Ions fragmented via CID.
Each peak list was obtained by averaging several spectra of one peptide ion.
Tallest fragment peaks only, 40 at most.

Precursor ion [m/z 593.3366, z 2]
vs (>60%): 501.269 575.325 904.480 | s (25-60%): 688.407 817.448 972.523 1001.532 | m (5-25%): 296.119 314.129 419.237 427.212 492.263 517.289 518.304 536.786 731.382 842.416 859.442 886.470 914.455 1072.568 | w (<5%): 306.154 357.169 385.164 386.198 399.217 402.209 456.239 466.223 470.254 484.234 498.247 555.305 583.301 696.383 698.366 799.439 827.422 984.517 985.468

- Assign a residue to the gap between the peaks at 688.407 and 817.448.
  It works out to 129.041, which fits glutamate (E) (residue mass 129.043).

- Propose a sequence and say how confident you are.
  IAPSELGVLMR
Posterior probability: 99%
Competing matches: none

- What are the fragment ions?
  501.269 = y9++, 904.480 = y8, 575.325 = y5, 1001.532 = y9, 688.407 = y6, 817.448 = y7, 536.786 = y10++, 314.129 = internal PSE, 518.304 = y4, 427.212 = internal PSEL, 419.237 = y3, 1072.568 = y10, 296.119 = internal PSE-H2O, 886.470 = y8-H2O, 492.263 = y9-H2O++, 399.217 = internal ELGV, 583.301 = internal PSELGV, 498.247 = b5, 799.439 = y7-H2O, 306.154 = y2, 484.234 = internal PSELG, 470.254 = a5, 385.164 = internal APSE, 402.209 = y3-NH3